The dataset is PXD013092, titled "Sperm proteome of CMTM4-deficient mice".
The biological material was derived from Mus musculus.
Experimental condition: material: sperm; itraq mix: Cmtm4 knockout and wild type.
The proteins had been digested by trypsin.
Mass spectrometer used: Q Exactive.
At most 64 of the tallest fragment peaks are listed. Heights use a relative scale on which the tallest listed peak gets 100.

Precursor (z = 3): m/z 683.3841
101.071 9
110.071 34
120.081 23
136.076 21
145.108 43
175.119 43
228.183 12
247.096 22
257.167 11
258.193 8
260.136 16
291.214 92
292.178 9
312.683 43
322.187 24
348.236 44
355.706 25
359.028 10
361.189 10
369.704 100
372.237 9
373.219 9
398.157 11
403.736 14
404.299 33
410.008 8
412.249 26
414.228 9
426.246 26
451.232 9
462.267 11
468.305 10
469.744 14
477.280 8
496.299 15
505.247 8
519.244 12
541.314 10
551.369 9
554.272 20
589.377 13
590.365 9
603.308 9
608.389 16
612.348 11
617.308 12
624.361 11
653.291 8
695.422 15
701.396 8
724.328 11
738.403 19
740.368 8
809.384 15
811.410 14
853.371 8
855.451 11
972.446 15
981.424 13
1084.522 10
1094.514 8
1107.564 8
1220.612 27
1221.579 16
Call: [+144.1021]-DSEEC[+57.0215]K[+144.1021]PVIINALK[+144.1021]
Assignment confidence: fairly confident
Chemical formula: C81[13C]9H154N21[15N]3O27S
Mass error: -2.2 ppm
Cleavages seen: 6 of 13
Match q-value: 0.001
Protein match: Kelch-like protein 10 (Klhl10, Q9D5V2)
Taxon: Mus musculus
Stretches of unproven order: S2-K6, P7-V8, N11-A12
Labelled peaks: {"intact tag": 145.108, "b1": 260.136, "y1": 291.214, "y2": 404.299, "b6²⁺": 519.244, "y4": 589.377, "b8²⁺": 617.308}